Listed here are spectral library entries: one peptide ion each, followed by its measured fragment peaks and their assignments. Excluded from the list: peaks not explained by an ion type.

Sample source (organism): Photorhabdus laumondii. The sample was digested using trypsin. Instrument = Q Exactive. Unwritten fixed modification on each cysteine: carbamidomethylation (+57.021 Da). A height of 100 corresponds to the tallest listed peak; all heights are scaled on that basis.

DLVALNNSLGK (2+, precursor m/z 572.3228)
84.082 7 K-NH3 immonium
86.097 28 L/I immonium
88.040 3 a1+
129.103 9 y1-H2O+
130.087 3 y1-NH3+
143.118 9 internal VA-CO
147.113 5 y1+
171.113 12 internal VA
201.124 100 a2+
202.083 3 internal NS
204.135 11 y2+
229.119 93 b2+
317.218 6 y3+
328.187 25 b3+
373.214 3 y7++
399.225 8 b4+
404.251 7 y4+
518.293 6 y5+
563.812 3 p-NH3++
615.312 3 y6-NH3+
632.337 23 y6+
745.421 29 y7+
799.431 4 y8-NH3+
816.458 63 y8+
915.528 19 y9+
Probability correct: 99%

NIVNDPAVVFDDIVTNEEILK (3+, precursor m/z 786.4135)
169.097 11 internal PA
187.144 17 y3++
200.140 84 a2+
201.123 10 internal VT
228.135 46 b2+
260.197 22 y2+
268.166 19 internal PAV
327.202 21 b3+
329.147 10 internal VND
373.281 12 y3+
378.130 39 internal FDD
474.183 16 internal TNEE
477.198 21 internal VFDD
502.325 11 y4+
556.274 19 b5+
631.368 11 y5+
724.363 35 b7+
745.412 31 y6+
806.404 24 b8-NH3+
823.432 58 b8+
846.458 100 y7+
905.480 19 b9-NH3+
922.500 32 b9+
945.527 98 y8+
1058.611 18 y9+
1173.641 21 y10+
1288.666 27 y11+
1435.732 26 y12+
1534.802 13 y13+
Probability correct: 99%